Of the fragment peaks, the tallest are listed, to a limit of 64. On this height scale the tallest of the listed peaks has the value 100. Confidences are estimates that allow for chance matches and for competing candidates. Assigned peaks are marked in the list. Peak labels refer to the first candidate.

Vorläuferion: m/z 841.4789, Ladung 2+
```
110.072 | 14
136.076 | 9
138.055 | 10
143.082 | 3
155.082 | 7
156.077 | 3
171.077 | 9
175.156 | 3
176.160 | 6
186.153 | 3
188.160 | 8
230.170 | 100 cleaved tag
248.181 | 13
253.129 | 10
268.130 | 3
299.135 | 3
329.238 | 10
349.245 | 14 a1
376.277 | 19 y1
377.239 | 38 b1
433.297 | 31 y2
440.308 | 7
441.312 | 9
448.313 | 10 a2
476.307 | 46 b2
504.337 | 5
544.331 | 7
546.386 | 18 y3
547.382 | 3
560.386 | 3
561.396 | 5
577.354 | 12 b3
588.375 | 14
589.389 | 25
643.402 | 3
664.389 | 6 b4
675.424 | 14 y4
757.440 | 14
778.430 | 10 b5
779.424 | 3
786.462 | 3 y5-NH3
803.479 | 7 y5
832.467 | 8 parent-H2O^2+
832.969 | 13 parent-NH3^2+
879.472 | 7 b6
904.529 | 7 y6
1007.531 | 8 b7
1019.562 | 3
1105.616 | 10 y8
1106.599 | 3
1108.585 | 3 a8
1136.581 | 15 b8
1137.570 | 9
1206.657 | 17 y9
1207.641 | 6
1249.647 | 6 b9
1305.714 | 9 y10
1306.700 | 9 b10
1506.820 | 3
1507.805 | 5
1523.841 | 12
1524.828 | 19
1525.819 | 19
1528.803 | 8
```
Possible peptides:
#1 (+229.16)-FVTSNTQELGK(+229.16) (prob. 0.99)
Precursor mass error: -1.2 ppm
Intensity explained: 59%
Backbone bonds with an ion: 10 of 10
Organism: Homo sapiens
Residues the ladder does not order: none

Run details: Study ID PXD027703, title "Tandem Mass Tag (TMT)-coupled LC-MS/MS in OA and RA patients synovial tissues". Sample: Homo sapiens. Sample details: run type: fraction series; material: synovial tissue; mixed groups: rheumatoid arthritis pools and osteoarthritis pools; extract: high pH reversed-phase peptide fraction. Digestion enzyme: trypsin. MS instrument: Q Exactive | fragmentation: HCD.